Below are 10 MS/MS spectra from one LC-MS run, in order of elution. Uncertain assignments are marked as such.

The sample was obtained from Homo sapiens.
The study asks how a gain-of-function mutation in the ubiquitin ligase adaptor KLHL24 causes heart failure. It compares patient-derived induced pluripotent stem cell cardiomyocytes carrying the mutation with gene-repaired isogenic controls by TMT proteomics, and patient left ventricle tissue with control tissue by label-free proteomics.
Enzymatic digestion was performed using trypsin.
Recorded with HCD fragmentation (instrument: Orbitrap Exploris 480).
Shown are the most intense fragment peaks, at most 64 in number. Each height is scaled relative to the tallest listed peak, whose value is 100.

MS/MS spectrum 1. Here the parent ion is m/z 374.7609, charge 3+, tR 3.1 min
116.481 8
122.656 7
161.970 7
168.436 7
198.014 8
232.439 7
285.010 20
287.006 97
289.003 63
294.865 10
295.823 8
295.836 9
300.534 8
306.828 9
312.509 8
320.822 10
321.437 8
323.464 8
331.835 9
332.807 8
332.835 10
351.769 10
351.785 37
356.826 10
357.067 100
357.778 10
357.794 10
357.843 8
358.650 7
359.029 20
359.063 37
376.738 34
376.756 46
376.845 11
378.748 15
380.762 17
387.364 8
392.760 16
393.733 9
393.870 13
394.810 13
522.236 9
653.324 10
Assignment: not identified

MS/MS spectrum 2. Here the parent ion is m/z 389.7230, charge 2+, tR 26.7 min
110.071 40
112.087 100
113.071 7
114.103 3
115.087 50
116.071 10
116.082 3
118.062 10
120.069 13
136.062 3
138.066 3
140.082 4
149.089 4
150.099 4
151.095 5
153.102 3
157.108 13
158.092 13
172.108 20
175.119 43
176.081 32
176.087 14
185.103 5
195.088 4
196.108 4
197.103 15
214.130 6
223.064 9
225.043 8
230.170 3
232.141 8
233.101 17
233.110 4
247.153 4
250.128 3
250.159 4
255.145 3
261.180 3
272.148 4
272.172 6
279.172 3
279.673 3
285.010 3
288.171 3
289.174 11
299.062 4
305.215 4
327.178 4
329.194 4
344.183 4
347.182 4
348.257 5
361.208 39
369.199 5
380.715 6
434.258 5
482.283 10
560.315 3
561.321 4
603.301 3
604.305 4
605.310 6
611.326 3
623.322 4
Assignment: unidentified

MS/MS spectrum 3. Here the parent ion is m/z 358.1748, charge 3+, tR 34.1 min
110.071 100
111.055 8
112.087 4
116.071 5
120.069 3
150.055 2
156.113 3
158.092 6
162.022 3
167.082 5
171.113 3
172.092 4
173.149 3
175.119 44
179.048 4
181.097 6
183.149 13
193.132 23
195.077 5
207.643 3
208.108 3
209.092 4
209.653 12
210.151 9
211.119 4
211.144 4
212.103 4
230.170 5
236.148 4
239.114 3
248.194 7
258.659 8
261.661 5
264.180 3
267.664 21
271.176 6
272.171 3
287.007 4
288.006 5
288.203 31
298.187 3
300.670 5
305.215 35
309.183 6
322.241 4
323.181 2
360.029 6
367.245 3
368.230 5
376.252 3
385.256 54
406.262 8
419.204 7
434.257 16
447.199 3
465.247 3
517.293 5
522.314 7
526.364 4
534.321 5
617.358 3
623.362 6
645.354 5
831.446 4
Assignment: none found

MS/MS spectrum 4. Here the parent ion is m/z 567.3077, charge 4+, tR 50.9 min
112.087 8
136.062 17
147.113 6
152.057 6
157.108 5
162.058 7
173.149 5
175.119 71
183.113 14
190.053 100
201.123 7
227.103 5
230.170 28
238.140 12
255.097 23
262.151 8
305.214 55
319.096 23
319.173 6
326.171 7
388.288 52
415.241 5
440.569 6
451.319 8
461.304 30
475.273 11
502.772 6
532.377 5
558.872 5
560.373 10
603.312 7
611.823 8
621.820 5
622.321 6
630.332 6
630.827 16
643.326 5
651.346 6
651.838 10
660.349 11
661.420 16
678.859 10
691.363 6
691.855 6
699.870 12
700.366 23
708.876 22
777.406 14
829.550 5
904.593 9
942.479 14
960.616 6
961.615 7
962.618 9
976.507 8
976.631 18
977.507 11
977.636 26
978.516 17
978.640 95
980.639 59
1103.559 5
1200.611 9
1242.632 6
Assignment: (ac)-M(ox)EVK(tmtpro)PPPGRPQPDSGRR
ID confidence: uncertain, 55%
Ions assigned:
b1 190.053
y1 175.119
whole tag 305.214
b2 319.096
b2-CH4SO 255.097
y13-NH3^2 700.366
y13^2 708.876
int(EVK(tmtpro)) 661.420
y13-H2O^2 699.870
y4^2 238.140
y4 475.273
y12^2 660.349
y12-NH3^2 651.838
y11^2 611.823
imm. R-NH3 112.087
y11-NH3^2 603.312
a1 162.058
y12^3 440.569
y12-H2O^2 651.346
y1-H2O 157.108

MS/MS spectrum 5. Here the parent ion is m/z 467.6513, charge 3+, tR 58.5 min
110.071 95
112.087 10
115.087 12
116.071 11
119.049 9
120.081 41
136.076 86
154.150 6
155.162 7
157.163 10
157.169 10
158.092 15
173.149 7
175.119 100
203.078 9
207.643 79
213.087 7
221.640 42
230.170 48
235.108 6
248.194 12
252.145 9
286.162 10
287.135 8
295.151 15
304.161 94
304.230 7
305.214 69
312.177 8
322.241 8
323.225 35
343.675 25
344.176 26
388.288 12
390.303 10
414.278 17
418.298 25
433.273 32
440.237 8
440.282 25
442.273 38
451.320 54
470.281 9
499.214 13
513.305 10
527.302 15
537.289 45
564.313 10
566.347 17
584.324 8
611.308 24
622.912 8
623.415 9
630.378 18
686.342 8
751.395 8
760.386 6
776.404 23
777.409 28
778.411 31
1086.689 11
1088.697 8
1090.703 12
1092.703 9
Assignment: none found

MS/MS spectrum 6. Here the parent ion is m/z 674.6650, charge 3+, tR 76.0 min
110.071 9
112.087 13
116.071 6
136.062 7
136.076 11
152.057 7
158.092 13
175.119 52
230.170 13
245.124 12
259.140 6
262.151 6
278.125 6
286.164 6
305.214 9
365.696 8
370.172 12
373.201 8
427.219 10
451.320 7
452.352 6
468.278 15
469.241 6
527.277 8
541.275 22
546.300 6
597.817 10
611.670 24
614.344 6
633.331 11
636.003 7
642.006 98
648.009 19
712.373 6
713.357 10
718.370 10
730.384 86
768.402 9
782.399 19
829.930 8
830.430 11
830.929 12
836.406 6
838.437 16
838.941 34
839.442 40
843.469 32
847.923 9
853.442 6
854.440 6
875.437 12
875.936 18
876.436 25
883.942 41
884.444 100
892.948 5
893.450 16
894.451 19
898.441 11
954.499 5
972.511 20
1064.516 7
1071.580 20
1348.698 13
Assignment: unknown

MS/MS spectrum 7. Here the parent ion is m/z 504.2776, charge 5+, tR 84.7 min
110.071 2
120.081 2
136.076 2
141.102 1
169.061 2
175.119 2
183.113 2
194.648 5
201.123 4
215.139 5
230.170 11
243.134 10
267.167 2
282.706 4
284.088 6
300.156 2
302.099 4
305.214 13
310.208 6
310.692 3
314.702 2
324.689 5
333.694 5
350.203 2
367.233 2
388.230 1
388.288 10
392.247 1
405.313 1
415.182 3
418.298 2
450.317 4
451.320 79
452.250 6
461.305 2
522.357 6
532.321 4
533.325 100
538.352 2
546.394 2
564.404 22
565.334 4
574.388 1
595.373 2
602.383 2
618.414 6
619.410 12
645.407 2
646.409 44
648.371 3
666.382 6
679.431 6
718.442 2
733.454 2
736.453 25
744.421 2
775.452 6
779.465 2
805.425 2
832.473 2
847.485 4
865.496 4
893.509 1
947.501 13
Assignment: no reliable match
Part of the spectrum fits: (tmtpro)-M(ox)LTINPAK(tmtpro), 3+, precursor 504.64. Ions: y1 451.320, y2 522.357, b2 565.334, y3 619.410, b3 666.382, y4 733.454, b4 779.465, b5 893.509

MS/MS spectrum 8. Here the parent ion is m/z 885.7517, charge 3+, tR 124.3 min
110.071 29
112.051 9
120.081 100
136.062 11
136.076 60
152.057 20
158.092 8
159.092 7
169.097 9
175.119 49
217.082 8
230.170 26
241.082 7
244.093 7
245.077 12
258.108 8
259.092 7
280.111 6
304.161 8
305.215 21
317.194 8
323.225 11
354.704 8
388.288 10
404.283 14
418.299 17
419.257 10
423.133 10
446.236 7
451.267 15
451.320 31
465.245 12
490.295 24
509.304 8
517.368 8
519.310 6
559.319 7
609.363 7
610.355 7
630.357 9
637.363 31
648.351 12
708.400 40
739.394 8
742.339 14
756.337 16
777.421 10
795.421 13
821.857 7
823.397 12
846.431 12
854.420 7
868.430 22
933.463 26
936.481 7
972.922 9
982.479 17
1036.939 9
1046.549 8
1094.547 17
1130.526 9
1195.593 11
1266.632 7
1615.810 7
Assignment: not identified

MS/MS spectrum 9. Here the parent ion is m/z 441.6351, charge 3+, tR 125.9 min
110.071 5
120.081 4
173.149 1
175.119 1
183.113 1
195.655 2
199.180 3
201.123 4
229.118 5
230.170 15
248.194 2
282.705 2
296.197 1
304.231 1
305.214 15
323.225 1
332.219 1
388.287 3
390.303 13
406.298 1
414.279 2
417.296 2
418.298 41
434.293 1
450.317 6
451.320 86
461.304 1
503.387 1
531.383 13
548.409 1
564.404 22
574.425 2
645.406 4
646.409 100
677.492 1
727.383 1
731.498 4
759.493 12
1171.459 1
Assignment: unassigned

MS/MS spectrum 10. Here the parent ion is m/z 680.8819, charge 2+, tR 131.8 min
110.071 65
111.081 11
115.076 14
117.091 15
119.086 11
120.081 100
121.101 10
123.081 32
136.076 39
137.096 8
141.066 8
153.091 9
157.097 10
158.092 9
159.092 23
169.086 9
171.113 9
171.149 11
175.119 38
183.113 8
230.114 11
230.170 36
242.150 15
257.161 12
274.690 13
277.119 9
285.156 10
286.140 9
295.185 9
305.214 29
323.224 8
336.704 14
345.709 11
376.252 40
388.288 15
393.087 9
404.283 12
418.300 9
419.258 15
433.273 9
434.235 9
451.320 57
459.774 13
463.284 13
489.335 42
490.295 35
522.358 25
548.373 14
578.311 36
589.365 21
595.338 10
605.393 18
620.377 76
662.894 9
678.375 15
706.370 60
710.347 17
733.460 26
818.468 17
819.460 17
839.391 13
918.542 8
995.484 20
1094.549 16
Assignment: no peptide assigned
Part of the spectrum fits: (tmtpro)-ASDQLQVGVEFEASTR, 3+, precursor 681.02. Ions: y1 175.119, y4 434.235, b2 463.284, b3 578.311, b4 706.370, y6 710.347, y7 839.391, y9 995.484, y10 1094.549